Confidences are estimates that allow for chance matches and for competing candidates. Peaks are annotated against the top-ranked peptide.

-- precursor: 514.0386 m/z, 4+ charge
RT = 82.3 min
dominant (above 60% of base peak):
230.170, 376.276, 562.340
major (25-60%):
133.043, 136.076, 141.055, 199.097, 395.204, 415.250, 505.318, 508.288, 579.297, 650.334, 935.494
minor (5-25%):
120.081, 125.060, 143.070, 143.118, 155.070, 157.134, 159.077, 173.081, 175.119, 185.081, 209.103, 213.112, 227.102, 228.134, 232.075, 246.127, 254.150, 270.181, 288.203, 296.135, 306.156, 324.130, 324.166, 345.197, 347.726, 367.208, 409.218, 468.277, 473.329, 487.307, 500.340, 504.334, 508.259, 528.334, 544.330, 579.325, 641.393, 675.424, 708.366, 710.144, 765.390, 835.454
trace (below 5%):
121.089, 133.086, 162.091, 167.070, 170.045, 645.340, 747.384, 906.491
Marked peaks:
133.043 → Imm-C(cam)
209.103 → internal HA
228.134 → internal GLG
230.170 → whole tag
232.075 → internal AC[+57.0215]
270.181 → internal LGV
296.135 → internal SHA
306.156 → b3-H2O
324.166 → b3
367.208 → a4
376.276 → y1
395.204 → b4
409.218 → internal SHAL
487.307 → y2-H2O
505.318 → y2
508.288 → b5
544.330 → y3-H2O
562.340 → y3
579.325 → b6
675.424 → y4
708.366 → b7
747.384 → b8-H2O
765.390 → b8
835.454 → y5
906.491 → y6
935.494 → b10
Assignment: VSHALAEGLGVIAC[+57.0215]IGEK[+229.1629] (secure, 99%)
Modifications: carbamidomethylation on C14 and a TMT 6/10/11-plex tag on K18; Calculated mass: 2052.1241 Da; Precursor error: +0.6 ppm; Share of listed intensity explained: 56%; Cleavages seen: 13 of 17; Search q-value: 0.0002; From protein: Triosephosphate isomerase (Tpi1, P17751); Residues the ladder does not order: V1-H3, L9-G10, V11-I12

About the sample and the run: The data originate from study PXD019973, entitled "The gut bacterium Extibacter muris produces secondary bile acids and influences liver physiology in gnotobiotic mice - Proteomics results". The sample derives from Mus musculus. Recorded for this sample: material: liver. Proteolysis was carried out with trypsin. Measured on Q Exactive HF.